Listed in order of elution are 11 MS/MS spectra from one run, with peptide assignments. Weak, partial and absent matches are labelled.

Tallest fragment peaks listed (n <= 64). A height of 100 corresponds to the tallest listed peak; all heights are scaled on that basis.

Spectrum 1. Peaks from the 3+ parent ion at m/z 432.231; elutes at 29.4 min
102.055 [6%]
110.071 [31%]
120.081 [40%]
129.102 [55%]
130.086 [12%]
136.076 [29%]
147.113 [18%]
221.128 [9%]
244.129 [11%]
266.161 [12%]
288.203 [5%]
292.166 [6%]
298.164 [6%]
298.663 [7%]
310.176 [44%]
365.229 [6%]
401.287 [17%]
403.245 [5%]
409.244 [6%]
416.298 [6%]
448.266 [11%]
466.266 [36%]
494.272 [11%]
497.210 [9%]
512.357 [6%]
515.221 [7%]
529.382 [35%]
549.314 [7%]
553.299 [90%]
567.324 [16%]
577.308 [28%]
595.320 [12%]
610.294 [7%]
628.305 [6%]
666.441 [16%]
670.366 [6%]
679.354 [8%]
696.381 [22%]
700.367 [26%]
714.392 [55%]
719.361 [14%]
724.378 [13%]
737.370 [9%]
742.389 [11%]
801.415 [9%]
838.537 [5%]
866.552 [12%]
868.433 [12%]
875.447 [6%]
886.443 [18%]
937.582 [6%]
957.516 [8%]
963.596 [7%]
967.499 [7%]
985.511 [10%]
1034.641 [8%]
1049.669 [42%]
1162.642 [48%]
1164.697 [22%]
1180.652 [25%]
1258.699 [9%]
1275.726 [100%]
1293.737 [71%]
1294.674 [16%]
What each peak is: 147.113 = y1, 310.176 = y2, 409.244 = y3, 466.266 = y4, 553.299 = y5, 700.367 = y6, 801.415 = y7, 266.161 = b2, 365.229 = b3, 494.272 = b4, 595.320 = b5, 298.164 = b5^2+, 742.389 = b6, 886.443 = b8, 985.511 = b9, 129.102 = y1-H2O, 130.086 = y1-NH3, 292.166 = y2-H2O, 577.308 = b5-H2O, 724.378 = b6-H2O, 868.433 = b8-H2O, 967.499 = b9-H2O, 567.324 = a5, 714.392 = a6, 957.516 = a9, 1294.674 = precursor, 244.129 = internal-SGV, 102.055 = E immonium, 110.071 = H immonium, 120.081 = F immonium, 136.076 = Y immonium
Call: HKVETFSGVYK
Posterior probability: 0.99
Cleavages seen: 9 of 10 | Protein match: Small ribosomal subunit protein eS7 (RPS7, A6H769) | Organism: Bos taurus | Precursor neutral mass: 1293.671 Da | Residues the ladder does not order: H1-K2

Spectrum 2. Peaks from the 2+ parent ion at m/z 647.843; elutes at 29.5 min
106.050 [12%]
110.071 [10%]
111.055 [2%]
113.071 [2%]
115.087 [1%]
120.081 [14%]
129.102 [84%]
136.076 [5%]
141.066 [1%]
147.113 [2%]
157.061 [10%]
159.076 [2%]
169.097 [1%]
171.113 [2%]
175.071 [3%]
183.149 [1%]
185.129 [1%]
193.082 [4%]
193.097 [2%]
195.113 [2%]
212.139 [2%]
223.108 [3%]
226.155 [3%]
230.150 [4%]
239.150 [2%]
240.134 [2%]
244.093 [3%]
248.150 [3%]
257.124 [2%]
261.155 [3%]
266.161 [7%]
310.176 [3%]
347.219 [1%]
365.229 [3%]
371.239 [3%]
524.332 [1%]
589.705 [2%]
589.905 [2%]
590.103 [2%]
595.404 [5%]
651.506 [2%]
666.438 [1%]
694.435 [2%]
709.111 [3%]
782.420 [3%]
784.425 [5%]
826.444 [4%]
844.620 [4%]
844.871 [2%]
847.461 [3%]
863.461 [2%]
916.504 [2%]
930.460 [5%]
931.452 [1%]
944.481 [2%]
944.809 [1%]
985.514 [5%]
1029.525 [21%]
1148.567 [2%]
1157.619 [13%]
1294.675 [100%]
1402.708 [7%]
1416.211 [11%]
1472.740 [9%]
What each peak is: 147.113 = y1, 310.176 = y2, 930.460 = y8, 1029.525 = y9, 1157.619 = y10, 266.161 = b2, 365.229 = b3, 985.514 = b9, 1148.567 = b10, 129.102 = y1-H2O, 248.150 = b2-H2O, 347.219 = b3-H2O, 1294.675 = precursor, 110.071 = H immonium, 120.081 = F immonium, 136.076 = Y immonium
Call: HKVETFSGVYK
Posterior probability: 0.90
Cleavages seen: 5 of 10 | Precursor neutral mass: 1293.671 Da | Residues the ladder does not order: E4-V9

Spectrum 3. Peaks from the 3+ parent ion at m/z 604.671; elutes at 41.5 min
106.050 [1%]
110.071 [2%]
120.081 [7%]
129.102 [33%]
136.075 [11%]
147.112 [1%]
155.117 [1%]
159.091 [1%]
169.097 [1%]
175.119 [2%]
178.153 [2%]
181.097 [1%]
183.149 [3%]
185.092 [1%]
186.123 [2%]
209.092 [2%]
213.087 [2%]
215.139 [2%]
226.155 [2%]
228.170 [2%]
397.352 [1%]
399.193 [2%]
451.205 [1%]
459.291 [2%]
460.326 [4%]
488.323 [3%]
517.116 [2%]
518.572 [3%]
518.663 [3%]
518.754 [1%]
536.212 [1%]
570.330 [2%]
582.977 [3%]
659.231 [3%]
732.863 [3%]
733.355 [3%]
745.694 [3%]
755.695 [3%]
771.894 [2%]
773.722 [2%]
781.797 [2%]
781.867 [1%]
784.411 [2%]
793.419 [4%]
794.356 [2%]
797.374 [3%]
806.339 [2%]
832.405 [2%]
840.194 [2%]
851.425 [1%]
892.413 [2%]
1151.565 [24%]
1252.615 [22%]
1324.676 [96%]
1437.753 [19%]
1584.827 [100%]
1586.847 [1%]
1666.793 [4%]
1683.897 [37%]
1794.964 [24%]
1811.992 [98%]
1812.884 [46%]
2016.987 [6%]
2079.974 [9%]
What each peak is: 175.119 = y1, 1324.676 = y11, 1437.753 = y12, 1584.827 = y13, 1683.897 = y14, 228.170 = b2, 488.323 = b4, 784.411 = y13-NH3^2+, 460.326 = a4, 1811.992 = precursor, 110.071 = H immonium, 120.081 = F immonium
Call: KVFIPHGLIMDRTER
Posterior probability: 0.80
Precursor neutral mass: 1810.991 Da

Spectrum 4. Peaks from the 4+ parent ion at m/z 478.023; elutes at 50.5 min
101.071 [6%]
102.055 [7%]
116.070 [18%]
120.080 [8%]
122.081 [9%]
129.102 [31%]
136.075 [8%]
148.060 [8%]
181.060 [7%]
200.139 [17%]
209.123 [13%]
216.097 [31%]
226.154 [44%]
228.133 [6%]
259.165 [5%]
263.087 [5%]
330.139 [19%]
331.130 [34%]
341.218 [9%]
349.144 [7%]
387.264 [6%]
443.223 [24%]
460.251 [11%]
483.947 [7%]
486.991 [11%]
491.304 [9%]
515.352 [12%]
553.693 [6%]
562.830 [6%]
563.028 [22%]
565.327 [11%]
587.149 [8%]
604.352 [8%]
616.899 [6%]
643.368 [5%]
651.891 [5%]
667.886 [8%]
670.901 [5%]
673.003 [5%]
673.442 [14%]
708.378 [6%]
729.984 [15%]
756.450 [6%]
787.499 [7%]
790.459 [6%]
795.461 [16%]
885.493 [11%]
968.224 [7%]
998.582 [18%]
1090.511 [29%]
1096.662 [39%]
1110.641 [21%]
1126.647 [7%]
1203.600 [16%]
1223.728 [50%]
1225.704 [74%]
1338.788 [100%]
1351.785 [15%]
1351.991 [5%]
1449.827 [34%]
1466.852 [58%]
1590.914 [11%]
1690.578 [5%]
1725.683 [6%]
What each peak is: 116.070 = y1, 341.218 = y3, 1096.662 = y9, 1225.704 = y10, 1338.788 = y11, 1466.852 = y12, 565.327 = y14^3+, 216.097 = b2, 330.139 = b3, 443.223 = b4, 226.154 = y2-H2O, 604.352 = y10-H2O^2+, 1449.827 = y12-NH3, 200.139 = internal-NL-CO, 228.133 = internal-NL, 101.071 = Q immonium, 102.055 = E immonium
Call: SQNLQLENLRMKLPKP
Posterior probability: 0.98
Cleavages seen: 8 of 15 | Precursor neutral mass: 1908.063 Da | Residues the ladder does not order: S1-Q2, N8-L13, P14-K15

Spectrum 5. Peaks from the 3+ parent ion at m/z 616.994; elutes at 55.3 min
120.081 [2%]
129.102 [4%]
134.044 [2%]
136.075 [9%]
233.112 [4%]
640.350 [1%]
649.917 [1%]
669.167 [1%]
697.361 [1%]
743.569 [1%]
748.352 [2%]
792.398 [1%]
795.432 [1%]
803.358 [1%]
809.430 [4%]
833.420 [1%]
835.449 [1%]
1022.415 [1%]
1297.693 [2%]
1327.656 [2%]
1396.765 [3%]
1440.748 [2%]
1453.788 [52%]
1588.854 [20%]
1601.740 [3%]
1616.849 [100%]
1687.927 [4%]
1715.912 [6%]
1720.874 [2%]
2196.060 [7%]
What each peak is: 134.044 = y1, 233.112 = y2, 697.361 = b7, 1297.693 = b12, 1396.765 = b13, 1453.788 = b14, 1616.849 = b15, 1715.912 = b16, 640.350 = b12-H2O^2+, 1588.854 = a15, 1687.927 = a16, 120.081 = F immonium, 136.075 = Y immonium
Call: SRPGLGEPRFISVGYVD
Posterior probability: 0.90
Cleavages seen: 6 of 16 | Precursor neutral mass: 1847.960 Da | Residues the ladder does not order: S1-E7, P8-S12

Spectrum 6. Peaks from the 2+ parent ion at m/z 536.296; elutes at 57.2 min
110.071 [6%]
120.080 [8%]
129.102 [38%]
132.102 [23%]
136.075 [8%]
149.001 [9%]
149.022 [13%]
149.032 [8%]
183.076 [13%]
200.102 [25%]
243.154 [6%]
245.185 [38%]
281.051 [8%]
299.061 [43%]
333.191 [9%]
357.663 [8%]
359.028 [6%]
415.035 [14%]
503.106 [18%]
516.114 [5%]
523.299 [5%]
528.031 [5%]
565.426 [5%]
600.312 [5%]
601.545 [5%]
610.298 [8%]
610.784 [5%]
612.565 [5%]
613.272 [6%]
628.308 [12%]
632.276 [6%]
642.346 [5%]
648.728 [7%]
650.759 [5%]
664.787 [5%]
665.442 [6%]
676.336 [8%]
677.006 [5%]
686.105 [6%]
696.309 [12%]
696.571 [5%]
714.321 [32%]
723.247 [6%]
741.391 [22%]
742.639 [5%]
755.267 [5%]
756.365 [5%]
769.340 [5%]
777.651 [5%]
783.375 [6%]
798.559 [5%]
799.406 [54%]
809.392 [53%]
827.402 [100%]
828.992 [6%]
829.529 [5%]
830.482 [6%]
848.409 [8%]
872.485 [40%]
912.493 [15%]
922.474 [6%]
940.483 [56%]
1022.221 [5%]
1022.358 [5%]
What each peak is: 132.102 = y1, 245.185 = y2, 872.485 = y7, 200.102 = b2, 613.272 = b5, 714.321 = b6, 357.663 = b6^2+, 827.402 = b7, 940.483 = b8, 183.076 = b2-NH3, 696.309 = b6-H2O, 809.392 = b7-H2O, 922.474 = b8-H2O, 799.406 = a7, 912.493 = a8, 110.071 = H immonium, 120.080 = F immonium
Call: AQFEHTILL
Posterior probability: 0.90
Cleavages seen: 5 of 8 | Protein match: Methionine aminopeptidase 2 (METAP2, Q3ZC89) | Organism: Bos taurus | Precursor neutral mass: 1070.577 Da | Residues the ladder does not order: A1-Q2, F3-H5

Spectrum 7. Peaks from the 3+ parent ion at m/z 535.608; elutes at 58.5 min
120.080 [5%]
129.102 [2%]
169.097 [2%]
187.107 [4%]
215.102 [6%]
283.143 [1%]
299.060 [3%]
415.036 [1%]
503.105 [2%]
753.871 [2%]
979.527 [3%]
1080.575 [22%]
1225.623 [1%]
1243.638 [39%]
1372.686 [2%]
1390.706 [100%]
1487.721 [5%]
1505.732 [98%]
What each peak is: 979.527 = y8, 1080.575 = y9, 1243.638 = y10, 1390.706 = y11, 1505.732 = y12, 215.102 = b2, 1225.623 = y10-H2O, 1372.686 = y11-H2O, 1487.721 = y12-H2O, 187.107 = a2, 120.080 = F immonium
Call: VDFYTSITRARFE
Posterior probability: 0.90
Cleavages seen: 5 of 12 | Precursor neutral mass: 1603.802 Da | Residues the ladder does not order: S6-E13

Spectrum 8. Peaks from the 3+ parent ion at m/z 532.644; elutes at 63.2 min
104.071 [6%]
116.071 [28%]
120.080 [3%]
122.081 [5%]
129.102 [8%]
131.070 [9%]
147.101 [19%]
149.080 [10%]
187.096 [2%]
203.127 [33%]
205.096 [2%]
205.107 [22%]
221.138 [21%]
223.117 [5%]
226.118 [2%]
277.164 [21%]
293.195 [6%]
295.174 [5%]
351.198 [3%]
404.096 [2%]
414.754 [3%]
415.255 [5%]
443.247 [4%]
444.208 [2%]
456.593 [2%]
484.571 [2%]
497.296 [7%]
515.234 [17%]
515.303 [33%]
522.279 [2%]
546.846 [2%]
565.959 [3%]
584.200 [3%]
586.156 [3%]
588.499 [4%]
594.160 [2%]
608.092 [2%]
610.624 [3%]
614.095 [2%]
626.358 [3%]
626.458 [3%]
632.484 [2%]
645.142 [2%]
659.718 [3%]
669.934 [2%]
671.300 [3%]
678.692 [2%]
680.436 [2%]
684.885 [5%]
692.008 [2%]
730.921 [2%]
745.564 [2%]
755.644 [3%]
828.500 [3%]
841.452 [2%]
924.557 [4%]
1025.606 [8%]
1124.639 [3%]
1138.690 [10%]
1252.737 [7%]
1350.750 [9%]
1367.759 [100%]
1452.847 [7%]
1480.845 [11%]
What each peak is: 116.071 = y1, 924.557 = b8, 1025.606 = b9, 1138.690 = b10, 1252.737 = b11, 1367.759 = b12, 1480.845 = b13, 226.118 = b2-H2O, 1452.847 = a13, 444.208 = internal-TIND
Call: DKGILRQITINDLP
Posterior probability: 0.45
Also possible: DKGILRQITLNDLP (0.45)
Precursor neutral mass: 1594.910 Da

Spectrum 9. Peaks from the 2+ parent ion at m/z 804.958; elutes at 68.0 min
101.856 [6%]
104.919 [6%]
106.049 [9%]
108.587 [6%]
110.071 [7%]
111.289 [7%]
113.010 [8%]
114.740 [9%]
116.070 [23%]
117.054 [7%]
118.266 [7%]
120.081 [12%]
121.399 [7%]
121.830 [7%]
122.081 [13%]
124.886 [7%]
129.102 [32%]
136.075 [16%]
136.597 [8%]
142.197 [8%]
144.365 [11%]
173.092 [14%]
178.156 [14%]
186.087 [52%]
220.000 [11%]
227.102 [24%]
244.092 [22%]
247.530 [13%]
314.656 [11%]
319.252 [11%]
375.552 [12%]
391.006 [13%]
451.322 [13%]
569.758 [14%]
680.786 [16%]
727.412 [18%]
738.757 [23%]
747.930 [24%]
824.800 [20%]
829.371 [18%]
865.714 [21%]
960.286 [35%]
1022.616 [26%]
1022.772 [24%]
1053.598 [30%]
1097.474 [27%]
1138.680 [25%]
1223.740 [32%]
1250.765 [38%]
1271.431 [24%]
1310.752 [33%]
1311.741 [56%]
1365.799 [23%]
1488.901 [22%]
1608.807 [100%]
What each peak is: 116.070 = y1, 727.412 = y6, 1053.598 = y9, 1310.752 = y12, 186.087 = b2, 1250.765 = b12, 227.102 = y2-H2O
Call: GQISGLNVLRVINEP
Posterior probability: 0.90
Cleavages seen: 6 of 14 | Protein match: Stress-70 protein, mitochondrial (HSPA9, Q3ZCH0) | Organism: Bos taurus | Precursor neutral mass: 1607.901 Da | Residues the ladder does not order: G1-Q2, S4-L6, N7-L9, R10-I12, N13-E14

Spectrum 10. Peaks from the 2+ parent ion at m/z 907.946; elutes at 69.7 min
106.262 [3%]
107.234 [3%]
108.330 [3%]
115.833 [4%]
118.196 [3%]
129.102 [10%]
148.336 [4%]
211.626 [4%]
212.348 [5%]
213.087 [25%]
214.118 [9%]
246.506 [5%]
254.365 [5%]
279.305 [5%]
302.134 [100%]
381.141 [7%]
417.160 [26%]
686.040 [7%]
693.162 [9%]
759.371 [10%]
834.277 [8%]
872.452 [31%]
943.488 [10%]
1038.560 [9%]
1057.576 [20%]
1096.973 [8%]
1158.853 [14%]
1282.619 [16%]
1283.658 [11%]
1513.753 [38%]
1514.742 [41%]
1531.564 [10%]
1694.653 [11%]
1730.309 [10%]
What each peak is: 302.134 = y3, 417.160 = y4, 759.371 = b6, 872.452 = b7, 943.488 = b8, 1513.753 = b13, 213.087 = b2-H2O, 1038.560 = b9-H2O, 214.118 = internal-NV
Call: ETDWKVIAINVEDPDA
Posterior probability: 0.90
Cleavages seen: 5 of 15 | Protein match: Inorganic pyrophosphatase (PPA1, P37980) | Organism: Bos taurus | Precursor neutral mass: 1813.877 Da | Residues the ladder does not order: E1-V6, I9-E12, P14-A16

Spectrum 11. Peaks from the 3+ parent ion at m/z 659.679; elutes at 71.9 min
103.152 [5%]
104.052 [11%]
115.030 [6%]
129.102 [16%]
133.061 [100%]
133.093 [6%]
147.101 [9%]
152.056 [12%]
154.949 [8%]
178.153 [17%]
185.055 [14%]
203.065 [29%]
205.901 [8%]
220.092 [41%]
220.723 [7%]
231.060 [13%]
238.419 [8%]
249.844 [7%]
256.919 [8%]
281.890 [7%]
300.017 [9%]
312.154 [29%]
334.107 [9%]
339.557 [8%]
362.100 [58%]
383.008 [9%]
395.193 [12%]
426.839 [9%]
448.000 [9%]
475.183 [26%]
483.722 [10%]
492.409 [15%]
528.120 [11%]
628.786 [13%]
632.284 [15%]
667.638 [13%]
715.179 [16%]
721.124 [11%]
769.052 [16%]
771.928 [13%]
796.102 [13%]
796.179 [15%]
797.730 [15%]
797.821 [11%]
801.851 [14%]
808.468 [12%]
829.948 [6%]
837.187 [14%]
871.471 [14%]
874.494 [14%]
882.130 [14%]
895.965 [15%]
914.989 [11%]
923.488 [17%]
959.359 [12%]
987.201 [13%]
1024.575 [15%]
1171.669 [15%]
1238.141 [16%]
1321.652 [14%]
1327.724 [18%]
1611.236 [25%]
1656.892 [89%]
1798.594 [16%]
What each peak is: 133.061 = y1, 220.092 = y2, 632.284 = y6, 808.468 = y15^2+, 231.060 = b2, 362.100 = b3, 475.183 = b4, 1656.892 = b15, 1327.724 = b12-H2O, 203.065 = a2, 334.107 = a3, 312.154 = internal-PVD, 104.052 = M immonium
Call: DDMISTLKKISIPVDTSN
Posterior probability: 0.90
Cleavages seen: 7 of 17 | Protein match: T-complex protein 1 subunit gamma (CCT3, Q3T0K2) | Organism: Bos taurus | Precursor neutral mass: 1976.015 Da | Residues the ladder does not order: S5-I12, P13-D15

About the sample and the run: The origin of the sample is Bos taurus. No protease was added before measurement.